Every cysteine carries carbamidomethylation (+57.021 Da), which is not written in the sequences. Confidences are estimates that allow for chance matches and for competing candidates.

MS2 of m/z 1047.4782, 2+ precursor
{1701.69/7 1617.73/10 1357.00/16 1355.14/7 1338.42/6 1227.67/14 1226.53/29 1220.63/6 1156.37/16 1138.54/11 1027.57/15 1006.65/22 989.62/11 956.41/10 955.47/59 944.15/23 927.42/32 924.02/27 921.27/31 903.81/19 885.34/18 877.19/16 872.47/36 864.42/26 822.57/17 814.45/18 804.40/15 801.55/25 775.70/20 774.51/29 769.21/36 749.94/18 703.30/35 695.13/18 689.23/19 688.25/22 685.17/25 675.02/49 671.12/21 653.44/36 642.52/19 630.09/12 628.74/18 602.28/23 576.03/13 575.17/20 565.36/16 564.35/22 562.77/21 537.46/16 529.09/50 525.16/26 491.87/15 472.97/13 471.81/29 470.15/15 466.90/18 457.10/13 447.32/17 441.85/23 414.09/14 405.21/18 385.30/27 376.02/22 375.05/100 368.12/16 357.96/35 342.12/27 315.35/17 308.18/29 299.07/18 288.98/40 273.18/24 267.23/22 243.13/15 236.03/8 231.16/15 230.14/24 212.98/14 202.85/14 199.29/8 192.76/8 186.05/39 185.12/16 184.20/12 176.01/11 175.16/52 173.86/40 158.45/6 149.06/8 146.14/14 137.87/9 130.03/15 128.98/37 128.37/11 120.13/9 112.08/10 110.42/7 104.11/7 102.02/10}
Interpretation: (ac)-MDNSGKEAEAM(ox)ALLAEAER (confidence 99%)
Molecular formula: C84H140N24O34S2 | Precursor mass error: +0.6 ppm | Share of listed intensity explained: 24% | Cleavages seen: 10 of 18 | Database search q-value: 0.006 | Measured neutral mass: 2092.942 Da
Ion assignments: 104.11 -> imm. M, 146.14 -> a1, 173.86 -> b1, 175.16 -> y1, 288.98 -> b2, 375.05 -> y3 or a3, 529.09 -> b5-H2O, 575.17 -> y5, 675.02 -> b6, 688.25 -> y6, 774.51 -> y14++, 801.55 -> y7, 804.40 -> b7, 872.47 -> y8, 1701.69 -> b16-H2O

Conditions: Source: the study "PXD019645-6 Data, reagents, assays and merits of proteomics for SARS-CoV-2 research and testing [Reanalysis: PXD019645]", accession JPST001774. Enzymatic digestion was performed using trypsin. Which instrument? Orbitrap Fusion Lumos. Fragment m/z values are accurate only to about 0.5.